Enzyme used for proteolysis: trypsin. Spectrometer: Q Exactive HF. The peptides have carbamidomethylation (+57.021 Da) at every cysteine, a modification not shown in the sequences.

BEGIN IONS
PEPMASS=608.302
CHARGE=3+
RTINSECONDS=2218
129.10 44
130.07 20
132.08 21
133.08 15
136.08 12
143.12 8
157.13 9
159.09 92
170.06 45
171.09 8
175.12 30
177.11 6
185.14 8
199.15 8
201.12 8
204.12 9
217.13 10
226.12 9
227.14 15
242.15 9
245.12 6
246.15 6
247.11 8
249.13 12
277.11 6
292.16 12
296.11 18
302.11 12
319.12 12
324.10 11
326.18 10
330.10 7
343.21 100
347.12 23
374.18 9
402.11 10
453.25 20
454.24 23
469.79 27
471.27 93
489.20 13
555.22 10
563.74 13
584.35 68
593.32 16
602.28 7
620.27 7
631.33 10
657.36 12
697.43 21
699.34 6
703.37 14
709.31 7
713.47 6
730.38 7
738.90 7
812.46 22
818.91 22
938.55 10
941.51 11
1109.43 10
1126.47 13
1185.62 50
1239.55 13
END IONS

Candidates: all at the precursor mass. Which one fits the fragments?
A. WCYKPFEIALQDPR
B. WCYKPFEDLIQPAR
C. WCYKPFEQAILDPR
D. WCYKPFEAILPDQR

Answer B: WCYKPFEDLIQPAR. Ion types: b and y; matched: 9 for A, 16 for B, 9 for C and 9 for D.

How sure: 99%
What each peak is:
- imm Y, 136.08
- imm W, 159.09
- y1, 175.12
- int QP, 226.12
- int IQ, 242.15
- int YK, 292.16
- int CY-28, 296.11
- a2, 319.12
- int CY, 324.10
- y3-17, 326.18
- y3, 343.21
- y4-17, 454.24
- y4, 471.27
- b8-17^2, 555.22
- b8^2, 563.74
- y5, 584.35
- y10^2, 593.32
- int PFEDL, 602.28
- b9^2, 620.27
- y11^2, 657.36
- y6, 697.43
- y12-17^2, 730.38
- y12^2, 738.90
- y7, 812.46
- y13^2, 818.91
- y8, 941.51
- b8-17, 1109.43
- b8, 1126.47
- y10, 1185.62
- b9, 1239.55